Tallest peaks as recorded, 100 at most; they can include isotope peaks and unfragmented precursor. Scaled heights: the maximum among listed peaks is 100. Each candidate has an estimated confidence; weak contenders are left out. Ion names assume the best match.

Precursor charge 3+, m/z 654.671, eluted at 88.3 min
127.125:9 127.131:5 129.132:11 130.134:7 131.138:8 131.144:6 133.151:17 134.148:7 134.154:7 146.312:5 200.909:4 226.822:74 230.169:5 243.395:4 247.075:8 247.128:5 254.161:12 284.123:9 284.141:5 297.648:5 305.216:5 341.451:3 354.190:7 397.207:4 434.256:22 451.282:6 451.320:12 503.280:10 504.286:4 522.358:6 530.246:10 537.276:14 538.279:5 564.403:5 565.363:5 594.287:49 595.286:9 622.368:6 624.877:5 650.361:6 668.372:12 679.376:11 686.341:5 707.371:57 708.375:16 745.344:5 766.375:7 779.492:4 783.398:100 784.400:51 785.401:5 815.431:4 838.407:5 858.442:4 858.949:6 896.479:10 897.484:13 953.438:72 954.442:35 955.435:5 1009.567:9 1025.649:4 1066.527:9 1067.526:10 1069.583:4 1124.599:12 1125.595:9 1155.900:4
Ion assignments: 783.398 y7, 953.438 b5, 707.371 b3, 784.400 y7 13C, 594.287 b2, 954.442 b5 13C, 434.256 b1, 133.151 reporter, 708.375 b3 13C, 537.276 int PRPGE, 254.161 int PR, 1124.599 y10, 129.132 reporter, 679.376 a3, 896.479 y8, 1067.526 b6 13C, 530.246 y5, 1066.527 b6, 127.125 reporter, 1009.567 y9, 284.123 int PGE, 1125.595 y10 13C, 595.286 b2 13C, 131.138 reporter, 247.075 int MD, 130.134 reporter, 766.375 y7-NH3, 134.154 reporter, 134.148 reporter, 650.361 int PRPGEL, 858.949 b12^2 13C, 131.144 reporter, 838.407 b4, 127.131 reporter, 305.216 tag ion, 686.341 y6, 785.401 y7 13C2, 538.279 int PRPGE 13C, 247.128 y2, 858.442 b12^2, 397.207 int PGEL
Peptide: [+304.2071]-EC[+57.0215]LMDLLPRPGELD
Conf.: near certain
Molecular formula: C78[13C]7H141N19[15N]2O27S2; Theoretical neutral mass: 1960.9923 Da; Explained intensity: 75%; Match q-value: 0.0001; From protein: PilZ domain-containing protein (Bd3737, Q6MH26); Precursor neutral mass: 1960.991 Da

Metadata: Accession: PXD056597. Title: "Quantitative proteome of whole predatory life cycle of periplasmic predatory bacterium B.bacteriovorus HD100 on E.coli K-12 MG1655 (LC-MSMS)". Species of origin: Bdellovibrio bacteriovorus HD100. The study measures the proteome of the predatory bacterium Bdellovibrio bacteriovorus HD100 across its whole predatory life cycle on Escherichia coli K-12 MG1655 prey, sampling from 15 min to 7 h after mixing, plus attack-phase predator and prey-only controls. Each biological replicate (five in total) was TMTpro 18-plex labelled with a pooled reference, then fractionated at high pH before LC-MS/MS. Experimental condition: strain: HD100 and K-12 MG1655; material: cell pellet; genotype: wild type; medium: Ca/HEPES buffer. Cleavage enzyme: trypsin. Mass spectrometer: Orbitrap Fusion Lumos.